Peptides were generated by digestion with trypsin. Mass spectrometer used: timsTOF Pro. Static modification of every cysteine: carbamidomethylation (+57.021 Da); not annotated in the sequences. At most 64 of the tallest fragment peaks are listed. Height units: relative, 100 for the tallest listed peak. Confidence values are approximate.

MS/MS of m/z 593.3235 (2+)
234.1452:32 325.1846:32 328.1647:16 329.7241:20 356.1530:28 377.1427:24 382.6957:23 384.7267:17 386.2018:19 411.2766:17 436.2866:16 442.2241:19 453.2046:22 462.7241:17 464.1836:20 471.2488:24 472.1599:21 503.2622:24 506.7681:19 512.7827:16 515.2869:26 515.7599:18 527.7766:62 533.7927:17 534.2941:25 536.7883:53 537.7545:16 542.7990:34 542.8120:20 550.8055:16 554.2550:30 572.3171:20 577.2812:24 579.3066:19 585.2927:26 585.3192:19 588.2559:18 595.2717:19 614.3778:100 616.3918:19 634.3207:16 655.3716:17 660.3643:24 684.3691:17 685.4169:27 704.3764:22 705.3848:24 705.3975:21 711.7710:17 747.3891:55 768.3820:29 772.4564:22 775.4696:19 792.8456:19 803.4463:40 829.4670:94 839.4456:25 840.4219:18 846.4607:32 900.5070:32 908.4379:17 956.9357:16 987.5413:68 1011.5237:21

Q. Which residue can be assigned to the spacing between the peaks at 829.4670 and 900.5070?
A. The distance between the peaks is 71.0400, which fits the residue mass of alanine (A), 71.0371.

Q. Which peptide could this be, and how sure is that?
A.
* TPSAGSAPVALSK (0.99)

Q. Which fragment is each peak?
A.
234.1452 y2
533.7927 y12-18^2
534.2941 y12-17^2
542.7990 y12^2
554.2550 b7-18
614.3778 y6
685.4169 y7
768.3820 b9
772.4564 y8
829.4670 y9
900.5070 y10
987.5413 y11

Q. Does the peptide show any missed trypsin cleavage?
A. None present.

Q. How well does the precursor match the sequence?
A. Compared with the calculated m/z (593.3273), the error amounts to -6.5 ppm.

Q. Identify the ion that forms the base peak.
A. That's y6 at m/z 614.3778, in other words the last 6 residues (PVALSK), charge 1+.

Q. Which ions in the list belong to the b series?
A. b9.